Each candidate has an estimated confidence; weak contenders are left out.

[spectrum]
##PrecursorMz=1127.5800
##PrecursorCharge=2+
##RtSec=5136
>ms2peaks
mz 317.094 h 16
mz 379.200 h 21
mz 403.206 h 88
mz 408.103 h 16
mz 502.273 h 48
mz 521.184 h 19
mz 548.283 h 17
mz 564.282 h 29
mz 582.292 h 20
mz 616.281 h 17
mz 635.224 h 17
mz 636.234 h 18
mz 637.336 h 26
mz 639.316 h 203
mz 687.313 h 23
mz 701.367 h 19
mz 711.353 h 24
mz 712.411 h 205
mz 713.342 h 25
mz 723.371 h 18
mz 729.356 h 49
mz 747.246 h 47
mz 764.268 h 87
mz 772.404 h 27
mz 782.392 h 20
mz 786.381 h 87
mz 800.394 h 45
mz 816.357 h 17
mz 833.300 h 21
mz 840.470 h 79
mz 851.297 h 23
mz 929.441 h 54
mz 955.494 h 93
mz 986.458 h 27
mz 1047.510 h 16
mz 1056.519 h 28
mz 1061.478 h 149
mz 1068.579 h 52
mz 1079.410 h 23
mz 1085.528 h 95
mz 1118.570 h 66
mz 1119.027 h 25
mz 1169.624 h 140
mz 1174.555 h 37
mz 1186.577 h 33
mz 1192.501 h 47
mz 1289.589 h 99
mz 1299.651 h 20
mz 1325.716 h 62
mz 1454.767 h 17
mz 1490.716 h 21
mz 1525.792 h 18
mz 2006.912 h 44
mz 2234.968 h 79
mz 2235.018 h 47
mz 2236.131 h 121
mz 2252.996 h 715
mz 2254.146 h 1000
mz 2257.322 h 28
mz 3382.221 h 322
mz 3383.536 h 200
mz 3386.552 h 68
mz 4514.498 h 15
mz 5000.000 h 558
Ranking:
#1 LGYTFFAEGVTLDQPLVNNR (near certain)
Precursor error: +1.1 ppm
Matched intensity: 41%
Bonds covered: 12 of 19
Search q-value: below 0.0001
Residues the ladder does not order: L1-F5, P15-L16, N18-R20
Peak assignments:
m/z 403.206: y3
m/z 502.273: y4
m/z 564.282: b5-H2O
m/z 582.292: b5
m/z 701.367: a6
m/z 711.353: b6-H2O
m/z 712.411: y6
m/z 729.356: b6
m/z 772.404: a7
m/z 782.392: b7-H2O
m/z 800.394: b7
m/z 840.470: y7
m/z 929.441: b8
m/z 955.494: y8
m/z 986.458: b9
m/z 1068.579: y9
m/z 1085.528: b10
m/z 1118.570: precursor-H2O^2+
m/z 1169.624: y10
m/z 1186.577: b11
m/z 1299.651: b12
m/z 1325.716: y12
m/z 1454.767: y13
m/z 1525.792: y14
m/z 2254.146: precursor
Probably mixed in: SC(cam)C(cam)INESLDIGTM(ox)FPYMAK (2+, m/z 1126.99): b3 408.103, b4 521.184, b5 635.224, b6 764.268, b7 851.297, y9 1061.478, b9 1079.410, y10 1174.555, b10 1192.501, y11 1289.589

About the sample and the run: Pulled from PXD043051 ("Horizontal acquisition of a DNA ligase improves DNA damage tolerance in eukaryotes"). Organism(s): Adineta vaga. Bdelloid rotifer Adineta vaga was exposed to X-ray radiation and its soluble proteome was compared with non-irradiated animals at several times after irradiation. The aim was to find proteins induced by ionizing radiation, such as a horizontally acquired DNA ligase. Experimental condition: material: whole animal soluble protein extract. Proteins were proteolysed with trypsin. The instrument was timsTOF Pro.